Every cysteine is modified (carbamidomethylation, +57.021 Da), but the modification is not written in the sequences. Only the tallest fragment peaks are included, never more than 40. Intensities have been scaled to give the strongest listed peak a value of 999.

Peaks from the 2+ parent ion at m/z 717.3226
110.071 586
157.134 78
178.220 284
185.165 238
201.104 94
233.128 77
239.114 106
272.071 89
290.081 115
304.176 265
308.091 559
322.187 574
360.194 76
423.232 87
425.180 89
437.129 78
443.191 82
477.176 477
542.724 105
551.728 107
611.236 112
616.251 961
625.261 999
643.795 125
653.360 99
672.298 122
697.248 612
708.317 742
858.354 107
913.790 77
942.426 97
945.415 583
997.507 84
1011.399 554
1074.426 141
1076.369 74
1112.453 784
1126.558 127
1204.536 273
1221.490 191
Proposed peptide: ALHTADKPYECE
Match probability: 80%
Other possibilities: ALHTGEKPYECE, 10%
More than one peptide fits the precursor and some of the fragments.
Precursor neutral mass: 1432.631 Da
Fragment annotation, assuming the first:
110.071 586 imm H
157.134 78 a2
178.220 284 unknown
185.165 238 unknown
201.104 94 unknown
233.128 77 unknown
239.114 106 int. HT
272.071 89 unknown
290.081 115 y2-H2O
304.176 265 b3-H2O
308.091 559 y2
322.187 574 b3
360.194 76 b7-H2O++
423.232 87 b4
425.180 89 int. HTAD
437.129 78 y3
443.191 82 unknown
477.176 477 unknown
542.724 105 unknown
551.728 107 unknown
611.236 112 unknown
616.251 961 y10-H2O++
625.261 999 y10++
643.795 125 b11++
653.360 99 unknown
672.298 122 unknown
697.248 612 y5
708.317 742 parent-H2O++
858.354 107 unknown
913.790 77 unknown
942.426 97 unknown
945.415 583 unknown
997.507 84 b9
1011.399 554 y8
1074.426 141 unknown
1076.369 74 unknown
1112.453 784 y9
1126.558 127 b10
1204.536 273 unknown
1221.490 191 unknown

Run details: Sample details: run type: standard; material: synthetic tryptic peptide pool. Fragmentation was carried out by HCD, with Orbitrap Fusion ETD as the instrument. The sample consists of synthetic peptides.